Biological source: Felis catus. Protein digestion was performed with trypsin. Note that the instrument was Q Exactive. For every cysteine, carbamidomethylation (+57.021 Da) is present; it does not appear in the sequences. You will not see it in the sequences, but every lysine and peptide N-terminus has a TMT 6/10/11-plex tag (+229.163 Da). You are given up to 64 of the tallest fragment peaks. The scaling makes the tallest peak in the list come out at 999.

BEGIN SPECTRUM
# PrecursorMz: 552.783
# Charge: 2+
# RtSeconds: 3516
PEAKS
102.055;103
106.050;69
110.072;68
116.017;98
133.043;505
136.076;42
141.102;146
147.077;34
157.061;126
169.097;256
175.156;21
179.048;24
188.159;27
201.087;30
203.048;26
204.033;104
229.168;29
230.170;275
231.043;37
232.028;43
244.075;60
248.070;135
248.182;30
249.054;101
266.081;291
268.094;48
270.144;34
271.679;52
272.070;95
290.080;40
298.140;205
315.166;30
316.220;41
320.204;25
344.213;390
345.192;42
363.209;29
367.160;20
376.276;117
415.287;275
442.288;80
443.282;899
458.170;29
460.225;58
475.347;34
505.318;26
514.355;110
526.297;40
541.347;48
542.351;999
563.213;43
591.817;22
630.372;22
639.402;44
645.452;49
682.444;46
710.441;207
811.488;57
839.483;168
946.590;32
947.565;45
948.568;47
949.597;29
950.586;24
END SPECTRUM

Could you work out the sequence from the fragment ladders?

With a charge of 2+, the precursor at m/z 552.783 amounts to 1103.551 Da as a neutral molecule.

y ions in order from the C-terminus, measured from water plus a proton (19.018):
y1 106.050: +87.032 = S
y2 266.081: +160.031 = C(+57.02)
y ion 563.213: +297.132 = a gap, not read here
Subtracting the last y ion from MH+: 541.35 = a mass that would fit R + R, after taking off the terminal +229.16

b ions: N-terminus first, starting mass one proton (1.007):
b1 344.213: +343.206 = N with the terminal +229.16
b2 443.282: +99.069 = V
b3 542.351: +99.069 = V
b4 639.402: +97.051 = P
b5 710.441: +71.039 = A
b6 839.483: +129.042 = E
MH+ minus water minus the last b ion: 247.07 = a gap that fits C(+57.02) + S (order open)

This spectrum was matched to NVVPAECS, which has a computed mass of 1103.548 Da.

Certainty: 0.99
Peak assignments: 542.351 (b3) | 443.282 (b2) | 133.043 (imm. C(cam)) | 344.213 (b1) | 266.081 (y2) | 415.287 (a2) | 230.170 (intact tag) | 169.097 (internal PA) | 710.441 (b5) | 298.140 (internal PAE) | 839.483 (b6) | 141.102 (internal PA-CO) | 248.070 (y2-H2O) | 514.355 (a3) | 102.055 (imm. E) | 272.070 (internal EC-H2O) | 106.050 (y1) | 811.488 (a6) | 682.444 (a5) | 639.402 (b4) | 563.213 (y5) | 316.220 (a1) | 290.080 (internal EC) | 201.087 (internal AE) | 458.170 (internal PAEC)